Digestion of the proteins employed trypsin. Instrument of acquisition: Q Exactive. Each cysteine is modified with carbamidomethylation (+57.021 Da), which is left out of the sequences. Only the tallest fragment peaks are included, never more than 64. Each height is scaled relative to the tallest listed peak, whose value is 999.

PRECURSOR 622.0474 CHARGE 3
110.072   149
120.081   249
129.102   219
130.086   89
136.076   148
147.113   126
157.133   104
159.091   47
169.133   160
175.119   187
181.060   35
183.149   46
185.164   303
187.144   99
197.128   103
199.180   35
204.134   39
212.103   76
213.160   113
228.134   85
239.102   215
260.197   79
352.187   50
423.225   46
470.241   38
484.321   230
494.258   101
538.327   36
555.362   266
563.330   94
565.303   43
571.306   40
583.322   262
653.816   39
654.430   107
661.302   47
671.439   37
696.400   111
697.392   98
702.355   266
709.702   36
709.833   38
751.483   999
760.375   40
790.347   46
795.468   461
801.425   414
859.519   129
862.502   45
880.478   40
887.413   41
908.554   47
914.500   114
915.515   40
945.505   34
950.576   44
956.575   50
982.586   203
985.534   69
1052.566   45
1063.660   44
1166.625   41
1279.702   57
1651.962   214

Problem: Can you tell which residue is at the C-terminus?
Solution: Residue: lysine (K).

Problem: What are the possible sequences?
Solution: {"VLITRPDIPSTALNLLK": "99%"}

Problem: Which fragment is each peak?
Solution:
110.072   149 ?
120.081   249 ?
129.102   219 y1-H2O
130.086   89 y1-NH3
136.076   148 ?
147.113   126 y1
157.133   104 ?
159.091   47 ?
169.133   160 ?
175.119   187 ?
181.060   35 ?
183.149   46 ?
185.164   303 a2
187.144   99 y3++
197.128   103 ?
199.180   35 ?
204.134   39 ?
212.103   76 ?
213.160   113 b2
228.134   85 ?
239.102   215 ?
260.197   79 y2
352.187   50 ?
423.225   46 int. PDIP
470.241   38 ?
484.321   230 int. LITR
494.258   101 ?
538.327   36 ?
555.362   266 ?
563.330   94 ?
565.303   43 ?
571.306   40 ?
583.322   262 ?
653.816   39 ?
654.430   107 ?
661.302   47 ?
671.439   37 y6
696.400   111 ?
697.392   98 ?
702.355   266 ?
709.702   36 ?
709.833   38 ?
751.483   999 ?
760.375   40 ?
790.347   46 ?
795.468   461 b7
801.425   414 ?
859.519   129 y8
862.502   45 ?
880.478   40 ?
887.413   41 ?
908.554   47 b8
914.500   114 ?
915.515   40 ?
945.505   34 ?
950.576   44 ?
956.575   50 y9
982.586   203 ?
985.534   69 ?
1052.566   45 ?
1063.660   44 ?
1166.625   41 ?
1279.702   57 ?
1651.962   214 y15

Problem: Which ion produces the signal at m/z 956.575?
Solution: The m/z 956.575 peak is y9, meaning the last 9 residues (PSTALNLLK), charge 1+.

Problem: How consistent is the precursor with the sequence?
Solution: The error is +0.6 ppm relative to the theoretical m/z of 622.0471.